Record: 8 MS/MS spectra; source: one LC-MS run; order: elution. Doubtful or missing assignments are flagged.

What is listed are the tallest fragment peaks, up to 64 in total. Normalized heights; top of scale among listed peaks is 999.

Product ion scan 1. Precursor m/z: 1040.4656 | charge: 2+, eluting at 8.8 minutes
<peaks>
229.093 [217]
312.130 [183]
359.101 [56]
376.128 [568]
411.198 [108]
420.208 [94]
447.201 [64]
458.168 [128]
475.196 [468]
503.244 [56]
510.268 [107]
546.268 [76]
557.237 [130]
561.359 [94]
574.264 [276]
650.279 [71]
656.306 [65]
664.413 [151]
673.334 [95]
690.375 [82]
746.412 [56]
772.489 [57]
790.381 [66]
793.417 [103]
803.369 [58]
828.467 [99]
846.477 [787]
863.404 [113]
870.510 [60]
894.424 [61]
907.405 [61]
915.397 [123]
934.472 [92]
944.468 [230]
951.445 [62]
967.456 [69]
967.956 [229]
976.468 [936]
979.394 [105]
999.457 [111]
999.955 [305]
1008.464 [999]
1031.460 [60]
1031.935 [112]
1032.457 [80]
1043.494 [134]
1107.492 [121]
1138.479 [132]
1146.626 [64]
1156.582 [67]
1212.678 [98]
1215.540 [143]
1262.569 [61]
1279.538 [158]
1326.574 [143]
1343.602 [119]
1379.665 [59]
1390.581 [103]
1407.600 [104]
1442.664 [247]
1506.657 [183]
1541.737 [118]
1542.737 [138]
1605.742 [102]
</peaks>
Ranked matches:
- NNM(ox)VVVQGDKHQM(diox)MSEGK 0.50
- NNM(ox)VVVQGDKHQMM(diox)SEGK 0.40
Positional isomers that this scan does not fully resolve.
Taxon: Homo sapiens
Ion assignments for the first candidate: 420.208 [y4], 979.394 [y8], 1107.492 [y9], 1279.538 [y11], 1407.600 [y12], 1506.657 [y13], 1605.742 [y14], 803.369 [y14²⁺], 229.093 [b2], 376.128 [b3], 475.196 [b4], 574.264 [b5], 673.334 [b6], 1390.581 [y12-NH3], 312.130 [b3-CH4SO], 359.101 [b3-NH3], 411.198 [b4-CH4SO], 458.168 [b4-NH3], 510.268 [b5-CH4SO], 557.237 [b5-NH3], 656.306 [b6-NH3], 447.201 [a4], 546.268 [a5], 1008.464 [prec-CH4SO²⁺], 1031.460 [prec-H2O²⁺]

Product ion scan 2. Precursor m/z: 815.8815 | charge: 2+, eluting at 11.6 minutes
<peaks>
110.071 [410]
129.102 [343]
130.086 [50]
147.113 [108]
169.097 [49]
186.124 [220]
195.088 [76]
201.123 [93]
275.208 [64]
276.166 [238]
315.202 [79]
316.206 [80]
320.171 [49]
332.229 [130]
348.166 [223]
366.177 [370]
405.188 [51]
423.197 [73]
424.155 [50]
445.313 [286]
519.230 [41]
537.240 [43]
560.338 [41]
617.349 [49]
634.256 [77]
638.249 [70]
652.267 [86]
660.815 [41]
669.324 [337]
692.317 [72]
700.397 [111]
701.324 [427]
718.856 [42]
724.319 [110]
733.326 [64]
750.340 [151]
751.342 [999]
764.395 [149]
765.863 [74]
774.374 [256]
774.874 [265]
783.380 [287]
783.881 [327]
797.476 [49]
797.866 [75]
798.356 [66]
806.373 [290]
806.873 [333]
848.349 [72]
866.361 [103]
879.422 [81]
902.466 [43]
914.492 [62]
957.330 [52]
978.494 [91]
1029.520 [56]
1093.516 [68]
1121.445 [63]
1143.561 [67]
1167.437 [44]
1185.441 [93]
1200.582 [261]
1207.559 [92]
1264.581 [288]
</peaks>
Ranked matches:
- EVHGNDVDGM(ox)DLGKK picked at isotope +1 0.99
PTMs: oxidation on M10; Formula: C66H108N20O26S; Calculated monoisotopic mass: 1628.7464 Da; Taxon: Homo sapiens
Ion assignments: 147.113 [y1], 275.208 [y2], 332.229 [y3], 445.313 [y4], 560.338 [y5], 764.395 [y7], 879.422 [y8], 978.494 [y9], 1093.516 [y10], 1207.559 [y11], 1264.581 [y12], 701.324 [y13²⁺], 366.177 [b3], 423.197 [b4], 537.240 [b5], 652.267 [b6], 751.342 [b7], 866.361 [b8], 1185.441 [b11], 129.102 [y1-H2O], 130.086 [y1-NH3], 315.202 [y3-NH3], 700.397 [y7-CH4SO], 914.492 [y9-CH4SO], 1029.520 [y10-CH4SO], 1143.561 [y11-CH4SO], 1200.582 [y12-CH4SO], 669.324 [y13-CH4SO²⁺], 692.317 [y13-H2O²⁺], 348.166 [b3-H2O], 405.188 [b4-H2O], 519.230 [b5-H2O], 634.256 [b6-H2O], 733.326 [b7-H2O], 848.349 [b8-H2O], 1121.445 [b11-CH4SO], 1167.437 [b11-H2O], 201.123 [a2], 783.380 [prec-CH4SO²⁺], 806.373 [prec-H2O²⁺], 806.873 [prec-NH3²⁺], 186.124 [internal GK], 195.088 [internal HG], 424.155 [internal HGND], 110.071 [imm H], 783.881 [prec-CH4SO²⁺ M+1]

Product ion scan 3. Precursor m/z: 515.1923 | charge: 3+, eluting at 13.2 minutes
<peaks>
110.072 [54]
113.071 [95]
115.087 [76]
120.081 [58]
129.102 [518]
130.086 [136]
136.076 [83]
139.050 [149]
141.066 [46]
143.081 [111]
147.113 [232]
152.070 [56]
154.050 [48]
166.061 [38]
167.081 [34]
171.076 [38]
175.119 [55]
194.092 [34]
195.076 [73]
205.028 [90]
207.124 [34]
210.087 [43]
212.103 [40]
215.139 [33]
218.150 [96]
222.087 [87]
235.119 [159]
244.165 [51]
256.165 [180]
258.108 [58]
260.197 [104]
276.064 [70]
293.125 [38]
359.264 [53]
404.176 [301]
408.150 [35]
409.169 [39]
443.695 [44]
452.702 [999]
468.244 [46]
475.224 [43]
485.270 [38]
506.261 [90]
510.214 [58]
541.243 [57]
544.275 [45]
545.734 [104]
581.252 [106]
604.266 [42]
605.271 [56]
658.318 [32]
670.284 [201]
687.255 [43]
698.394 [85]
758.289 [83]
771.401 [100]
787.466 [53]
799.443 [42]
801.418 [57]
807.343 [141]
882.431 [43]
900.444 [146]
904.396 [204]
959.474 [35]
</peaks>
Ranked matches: no peptide assigned

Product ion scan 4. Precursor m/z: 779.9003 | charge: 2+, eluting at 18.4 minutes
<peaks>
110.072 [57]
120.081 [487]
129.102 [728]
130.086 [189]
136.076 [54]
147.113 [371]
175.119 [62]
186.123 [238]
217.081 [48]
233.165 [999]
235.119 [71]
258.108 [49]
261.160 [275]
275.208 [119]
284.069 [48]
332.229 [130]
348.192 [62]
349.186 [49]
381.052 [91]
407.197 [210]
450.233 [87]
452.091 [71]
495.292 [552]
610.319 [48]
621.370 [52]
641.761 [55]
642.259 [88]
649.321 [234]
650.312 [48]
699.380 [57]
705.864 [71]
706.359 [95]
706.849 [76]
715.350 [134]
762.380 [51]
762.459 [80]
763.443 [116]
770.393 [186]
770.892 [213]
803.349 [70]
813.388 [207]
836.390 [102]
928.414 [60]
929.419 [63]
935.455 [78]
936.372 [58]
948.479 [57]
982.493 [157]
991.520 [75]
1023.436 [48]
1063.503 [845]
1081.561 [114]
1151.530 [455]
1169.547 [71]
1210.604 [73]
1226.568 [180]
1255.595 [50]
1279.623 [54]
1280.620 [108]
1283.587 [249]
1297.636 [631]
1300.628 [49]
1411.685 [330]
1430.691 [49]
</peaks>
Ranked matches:
- FISEVSREDYGKK picked at isotope +1 0.99
PTMs: none; Formula: C69H108N18O23; Calculated monoisotopic mass: 1556.7835 Da; Taxon: Homo sapiens
Ion assignments: 147.113 [y1], 275.208 [y2], 332.229 [y3], 495.292 [y4], 610.319 [y5], 982.493 [y8], 1081.561 [y9], 1210.604 [y10], 1297.636 [y11], 649.321 [y11²⁺], 705.864 [y12²⁺], 261.160 [b2], 348.192 [b3], 948.479 [b8], 1063.503 [b9], 1226.568 [b10], 1283.587 [b11], 1411.685 [b12], 129.102 [y1-H2O], 130.086 [y1-NH3], 1279.623 [y11-H2O], 1280.620 [y11-NH3], 233.165 [a2], 1255.595 [a11], 770.393 [prec-H2O²⁺], 770.892 [prec-NH3²⁺], 186.123 [internal GK], 217.081 [internal SE], 349.186 [internal YGK], 120.081 [imm F], 136.076 [imm Y], 706.359 [y12²⁺ M+1]

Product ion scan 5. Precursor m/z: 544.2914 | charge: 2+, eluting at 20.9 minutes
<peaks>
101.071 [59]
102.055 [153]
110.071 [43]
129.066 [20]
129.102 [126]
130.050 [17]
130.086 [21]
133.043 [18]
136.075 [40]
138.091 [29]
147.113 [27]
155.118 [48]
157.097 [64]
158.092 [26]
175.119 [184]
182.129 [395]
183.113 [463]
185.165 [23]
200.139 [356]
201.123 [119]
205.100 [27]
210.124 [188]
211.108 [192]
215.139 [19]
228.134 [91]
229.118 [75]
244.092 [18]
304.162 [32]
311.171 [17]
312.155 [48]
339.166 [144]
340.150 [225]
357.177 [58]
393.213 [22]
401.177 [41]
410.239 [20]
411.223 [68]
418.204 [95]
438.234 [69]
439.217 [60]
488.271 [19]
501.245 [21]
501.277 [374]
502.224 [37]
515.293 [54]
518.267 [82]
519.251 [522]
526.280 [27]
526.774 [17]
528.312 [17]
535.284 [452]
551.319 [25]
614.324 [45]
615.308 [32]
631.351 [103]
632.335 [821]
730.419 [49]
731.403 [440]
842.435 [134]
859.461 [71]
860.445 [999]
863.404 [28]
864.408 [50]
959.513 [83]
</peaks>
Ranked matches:
- QVEVLTNQ(deam)R 0.99
PTMs: deamidation on Q8; Formula: C45H78N14O17; Calculated monoisotopic mass: 1086.5669 Da; Taxon: Homo sapiens
Ion assignments: 175.119 [y1], 304.162 [y2], 418.204 [y3], 519.251 [y4], 632.335 [y5], 731.403 [y6], 860.445 [y7], 959.513 [y8], 228.134 [b2], 357.177 [b3], 158.092 [y1-NH3], 401.177 [y3-NH3], 501.245 [y4-H2O], 502.224 [y4-NH3], 614.324 [y5-H2O], 615.308 [y5-NH3], 842.435 [y7-H2O], 210.124 [b2-H2O], 211.108 [b2-NH3], 339.166 [b3-H2O], 340.150 [b3-NH3], 438.234 [b4-H2O], 439.217 [b4-NH3], 551.319 [b5-H2O], 101.071 [a1], 200.139 [a2], 535.284 [prec-H2O²⁺], 201.123 [internal VE-CO], 215.139 [internal LT], 229.118 [internal VE], 244.092 [internal NQ(deam)], 102.055 [imm E]

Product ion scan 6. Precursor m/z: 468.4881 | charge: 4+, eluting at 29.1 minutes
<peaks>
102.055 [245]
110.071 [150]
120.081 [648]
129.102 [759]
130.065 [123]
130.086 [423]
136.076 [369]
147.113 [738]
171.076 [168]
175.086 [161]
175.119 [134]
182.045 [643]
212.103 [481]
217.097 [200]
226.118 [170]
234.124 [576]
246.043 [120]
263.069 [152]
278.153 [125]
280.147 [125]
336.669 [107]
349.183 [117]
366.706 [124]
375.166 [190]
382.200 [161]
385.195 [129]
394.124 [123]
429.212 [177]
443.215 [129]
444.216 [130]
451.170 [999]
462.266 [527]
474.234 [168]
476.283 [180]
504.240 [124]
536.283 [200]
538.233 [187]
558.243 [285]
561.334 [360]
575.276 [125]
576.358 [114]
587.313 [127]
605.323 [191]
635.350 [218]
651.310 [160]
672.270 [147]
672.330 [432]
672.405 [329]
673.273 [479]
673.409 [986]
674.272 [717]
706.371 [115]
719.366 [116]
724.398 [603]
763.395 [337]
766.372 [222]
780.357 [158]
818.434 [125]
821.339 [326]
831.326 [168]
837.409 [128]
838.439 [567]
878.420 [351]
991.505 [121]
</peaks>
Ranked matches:
- VDKFM(ox)IELDGTENKSK picked at isotope +1 0.90
PTMs: oxidation on M5; Formula: C80H132N20O29S; Calculated monoisotopic mass: 1868.9190 Da; Taxon: Homo sapiens
Ion assignments: 147.113 [y1], 476.283 [y4], 605.323 [y5], 706.371 [y6], 763.395 [y7], 382.200 [y7²⁺], 878.420 [y8], 991.505 [y9], 575.276 [b15³⁺], 129.102 [y1-H2O], 130.086 [y1-NH3], 587.313 [y5-H2O], 102.055 [imm E], 120.081 [imm F]

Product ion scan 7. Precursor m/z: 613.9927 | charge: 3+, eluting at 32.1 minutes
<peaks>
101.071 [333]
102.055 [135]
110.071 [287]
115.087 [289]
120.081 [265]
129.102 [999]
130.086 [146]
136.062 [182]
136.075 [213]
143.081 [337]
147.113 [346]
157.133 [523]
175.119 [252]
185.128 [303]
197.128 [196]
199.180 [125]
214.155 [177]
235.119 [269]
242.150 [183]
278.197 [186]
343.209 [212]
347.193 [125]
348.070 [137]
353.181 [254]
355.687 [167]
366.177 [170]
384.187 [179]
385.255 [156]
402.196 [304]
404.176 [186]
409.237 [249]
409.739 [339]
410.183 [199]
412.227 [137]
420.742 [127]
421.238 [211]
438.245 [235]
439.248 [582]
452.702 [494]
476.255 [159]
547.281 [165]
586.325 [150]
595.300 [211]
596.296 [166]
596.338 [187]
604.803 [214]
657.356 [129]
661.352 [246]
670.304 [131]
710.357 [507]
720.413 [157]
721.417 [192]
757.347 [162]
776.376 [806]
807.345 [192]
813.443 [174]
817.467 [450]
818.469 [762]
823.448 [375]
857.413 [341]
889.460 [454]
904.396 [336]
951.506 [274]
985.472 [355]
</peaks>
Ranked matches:
- KAHIMEIQLN(deam)GGTVAEK 0.55
Ion assignments: 147.113 [y1], 347.193 [y3], 661.352 [y7], 776.376 [y8], 889.460 [y9], 355.687 [b6²⁺], 823.448 [b7], 412.227 [b7²⁺], 951.506 [b8], 476.255 [b8²⁺], 129.102 [y1-H2O], 130.086 [y1-NH3], 101.071 [imm Q], 102.055 [imm E], 110.071 [imm H]

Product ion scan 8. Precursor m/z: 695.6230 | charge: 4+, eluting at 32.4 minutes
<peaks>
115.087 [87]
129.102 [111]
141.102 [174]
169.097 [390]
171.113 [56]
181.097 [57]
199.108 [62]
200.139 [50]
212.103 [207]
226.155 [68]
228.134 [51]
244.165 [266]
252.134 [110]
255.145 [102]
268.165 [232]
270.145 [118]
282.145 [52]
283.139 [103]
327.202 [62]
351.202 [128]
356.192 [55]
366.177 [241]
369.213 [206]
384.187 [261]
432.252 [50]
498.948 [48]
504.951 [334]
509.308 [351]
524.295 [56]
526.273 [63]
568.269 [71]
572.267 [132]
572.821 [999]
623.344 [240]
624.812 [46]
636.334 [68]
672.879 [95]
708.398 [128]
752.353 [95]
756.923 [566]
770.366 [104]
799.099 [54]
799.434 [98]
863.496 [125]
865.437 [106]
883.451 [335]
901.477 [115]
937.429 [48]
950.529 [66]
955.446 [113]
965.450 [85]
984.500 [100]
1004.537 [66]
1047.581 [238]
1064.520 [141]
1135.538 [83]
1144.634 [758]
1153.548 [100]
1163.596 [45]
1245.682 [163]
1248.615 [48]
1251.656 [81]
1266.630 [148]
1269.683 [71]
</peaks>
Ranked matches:
- GGPATPSSKGDPTLPAVTPPSPKEPPAPK picked at isotope +1 0.99
PTMs: none; Formula: C124H200N32O40; Calculated monoisotopic mass: 2777.4600 Da; Taxon: Homo sapiens
Ion assignments: 244.165 [y2], 509.308 [y5], 863.496 [y8], 432.252 [y8²⁺], 950.529 [y9], 1047.581 [y10], 524.295 [y10²⁺], 1144.634 [y11], 572.821 [y11²⁺], 1245.682 [y12], 623.344 [y12²⁺], 672.879 [y13²⁺], 708.398 [y14²⁺], 756.923 [y15²⁺], 504.951 [y15³⁺], 799.099 [y24³⁺], 212.103 [b3], 283.139 [b4], 384.187 [b5], 568.269 [b7], 955.446 [b11], 1153.548 [b13], 1266.630 [b14], 129.102 [y1-H2O], 226.155 [y2-H2O], 366.177 [b5-H2O], 937.429 [b11-H2O], 1135.538 [b13-H2O], 1248.615 [b14-H2O], 624.812 [b14-H2O²⁺], 255.145 [a4], 356.192 [a5], 141.102 [internal PA-CO], 169.097 [internal PA], 171.113 [internal AV], 181.097 [internal TP-H2O], 199.108 [internal TP], 252.134 [internal PAT-H2O], 268.165 [internal PAV], 270.145 [internal PAT], 282.145 [internal PPS], 369.213 [internal PAVT], 572.267 [internal PSSKGD], 636.334 [internal PPSPKE], 799.434 [y24³⁺ M+1]

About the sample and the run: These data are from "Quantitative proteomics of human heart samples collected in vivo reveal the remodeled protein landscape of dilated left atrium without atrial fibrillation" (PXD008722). The sample was sourced from Homo sapiens. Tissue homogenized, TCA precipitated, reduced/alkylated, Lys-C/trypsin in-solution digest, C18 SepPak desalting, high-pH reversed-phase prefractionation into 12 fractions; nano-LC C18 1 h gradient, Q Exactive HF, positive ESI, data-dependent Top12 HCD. The sample: material: right atrium biopsy; clinical group: mitral valve regurgitation; fraction: 11. Protein cleavage by trypsin. Fragmentation type: HCD.